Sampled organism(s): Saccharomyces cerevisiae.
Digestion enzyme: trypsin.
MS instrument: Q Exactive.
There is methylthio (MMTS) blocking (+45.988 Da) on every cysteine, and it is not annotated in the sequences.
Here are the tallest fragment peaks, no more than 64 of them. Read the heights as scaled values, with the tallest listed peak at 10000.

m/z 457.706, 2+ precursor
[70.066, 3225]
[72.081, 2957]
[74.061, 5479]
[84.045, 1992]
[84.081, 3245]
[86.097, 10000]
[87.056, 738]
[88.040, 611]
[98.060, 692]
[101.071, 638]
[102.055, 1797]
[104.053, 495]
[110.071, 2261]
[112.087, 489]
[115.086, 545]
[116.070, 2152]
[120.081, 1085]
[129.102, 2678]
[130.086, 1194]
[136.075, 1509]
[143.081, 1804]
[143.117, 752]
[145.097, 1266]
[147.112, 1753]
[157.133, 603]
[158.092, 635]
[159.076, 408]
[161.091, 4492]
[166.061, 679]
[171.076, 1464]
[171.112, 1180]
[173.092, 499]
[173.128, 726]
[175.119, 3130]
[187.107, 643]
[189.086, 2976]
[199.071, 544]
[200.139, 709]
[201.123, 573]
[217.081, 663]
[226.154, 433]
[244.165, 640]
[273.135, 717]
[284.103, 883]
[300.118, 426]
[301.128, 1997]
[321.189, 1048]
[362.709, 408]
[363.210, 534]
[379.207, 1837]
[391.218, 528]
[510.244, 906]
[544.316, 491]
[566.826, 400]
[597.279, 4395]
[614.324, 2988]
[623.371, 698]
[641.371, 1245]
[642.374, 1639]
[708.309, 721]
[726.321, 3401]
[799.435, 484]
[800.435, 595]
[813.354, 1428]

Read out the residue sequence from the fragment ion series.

For the precursor at m/z 457.706 in charge state 2+, the neutral mass is 913.397 Da.

y ions, from the C-terminus, starting at water plus a proton (19.018):
y1 175.119: +156.101 = R
y3 379.207: +204.088 = a gap that could be F + G
y4 510.244: +131.037 = M
y5 597.279: +87.035 = S
y6 726.321: +129.042 = E
y7 813.354: +87.033 = S
How far from the last y ion to MH+? 101.05 = T

Partial sequence: TSESM[204.088]R.

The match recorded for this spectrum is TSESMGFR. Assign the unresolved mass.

204.088 = GF (calculated 204.090)
Total: 913.396 Da calculated, 913.397 Da from the precursor.

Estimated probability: 0.99
Interpreted peaks:
m/z 74.06: a1+
m/z 84.05: immonium E-H2O
m/z 102.06: immonium E
m/z 104.05: immonium M
m/z 112.09: immonium R-NH3
m/z 120.08: immonium F
m/z 158.09: y1-NH3+
m/z 161.09: a2+
m/z 171.08: b2-H2O+
m/z 175.12: y1+
m/z 189.09: b2+
m/z 300.12: b3-H2O+
m/z 379.21: y3+
m/z 510.24: y4+
m/z 597.28: y5+
m/z 708.31: y6-H2O+
m/z 726.32: y6+
m/z 813.35: y7+